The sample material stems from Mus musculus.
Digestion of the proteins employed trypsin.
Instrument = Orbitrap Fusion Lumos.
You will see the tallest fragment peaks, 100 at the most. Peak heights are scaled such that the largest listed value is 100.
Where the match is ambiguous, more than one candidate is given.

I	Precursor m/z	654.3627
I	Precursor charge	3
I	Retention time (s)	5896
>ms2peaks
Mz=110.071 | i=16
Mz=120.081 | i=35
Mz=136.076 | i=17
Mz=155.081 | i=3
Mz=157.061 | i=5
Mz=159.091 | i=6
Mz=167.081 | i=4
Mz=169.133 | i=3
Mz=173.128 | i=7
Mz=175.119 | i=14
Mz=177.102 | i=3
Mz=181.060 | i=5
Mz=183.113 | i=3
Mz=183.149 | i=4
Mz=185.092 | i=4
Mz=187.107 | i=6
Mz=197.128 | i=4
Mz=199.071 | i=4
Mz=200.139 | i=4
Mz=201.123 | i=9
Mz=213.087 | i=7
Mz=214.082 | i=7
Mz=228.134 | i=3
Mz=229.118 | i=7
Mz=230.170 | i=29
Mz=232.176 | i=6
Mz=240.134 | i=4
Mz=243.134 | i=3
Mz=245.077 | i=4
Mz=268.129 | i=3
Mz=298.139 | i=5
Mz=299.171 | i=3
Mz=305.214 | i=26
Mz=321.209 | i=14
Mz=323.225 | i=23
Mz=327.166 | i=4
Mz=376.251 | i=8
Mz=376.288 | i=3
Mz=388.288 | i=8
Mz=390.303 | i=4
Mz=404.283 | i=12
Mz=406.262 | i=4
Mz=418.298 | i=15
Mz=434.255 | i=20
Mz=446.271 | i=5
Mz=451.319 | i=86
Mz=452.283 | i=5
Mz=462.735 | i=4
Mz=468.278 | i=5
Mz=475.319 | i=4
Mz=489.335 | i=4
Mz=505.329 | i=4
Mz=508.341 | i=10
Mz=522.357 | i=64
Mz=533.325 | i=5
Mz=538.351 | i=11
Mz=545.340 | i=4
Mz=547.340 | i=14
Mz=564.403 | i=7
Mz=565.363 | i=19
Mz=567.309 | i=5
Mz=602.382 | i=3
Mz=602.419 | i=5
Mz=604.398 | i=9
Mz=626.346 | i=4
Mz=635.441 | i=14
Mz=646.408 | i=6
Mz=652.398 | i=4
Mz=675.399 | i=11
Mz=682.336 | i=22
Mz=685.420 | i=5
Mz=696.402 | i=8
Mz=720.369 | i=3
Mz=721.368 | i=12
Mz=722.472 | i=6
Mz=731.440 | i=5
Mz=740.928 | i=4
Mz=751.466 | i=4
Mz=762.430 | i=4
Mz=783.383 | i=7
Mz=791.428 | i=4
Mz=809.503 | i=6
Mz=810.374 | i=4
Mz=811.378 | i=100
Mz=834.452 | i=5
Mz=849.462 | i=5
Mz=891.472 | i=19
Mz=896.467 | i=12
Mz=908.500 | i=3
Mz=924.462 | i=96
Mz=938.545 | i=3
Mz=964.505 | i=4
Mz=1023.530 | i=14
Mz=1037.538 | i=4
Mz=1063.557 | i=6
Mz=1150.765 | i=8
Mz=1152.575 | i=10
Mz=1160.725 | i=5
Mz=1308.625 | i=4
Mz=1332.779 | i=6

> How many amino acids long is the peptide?
Number of residues: 12.

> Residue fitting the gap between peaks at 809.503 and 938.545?
Measured gap 129.042 versus residue mass 129.043: a match to glutamate (E).

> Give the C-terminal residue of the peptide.
The residue is lysine (K).

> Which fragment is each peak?
120.081,imm F
173.128,SL-CO internal
183.113,SL-H2O internal
201.123,SL internal
229.118,VE internal
243.134,EL internal
245.077,DE internal
305.214,whole tag
451.319,y1
452.283,b1
505.329,y2-NH3
522.357,y2
567.309,b2
635.441,y3
682.336,b3
722.472,y4
783.383,a4
809.503,y5
811.378,b4
896.467,a5
924.462,b5
938.545,y6
1023.530,b6
1152.575,b7
1308.625,b9-H2O

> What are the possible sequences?
1. (+304.21)-FDDELVESSLAK(+304.21) | 0.99

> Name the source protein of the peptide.
Microspherule protein 1 (Mcrs1, Q99L90), residues 57 to 68.

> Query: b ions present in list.
b1, b2, b3, b4, b5, b6 and b7.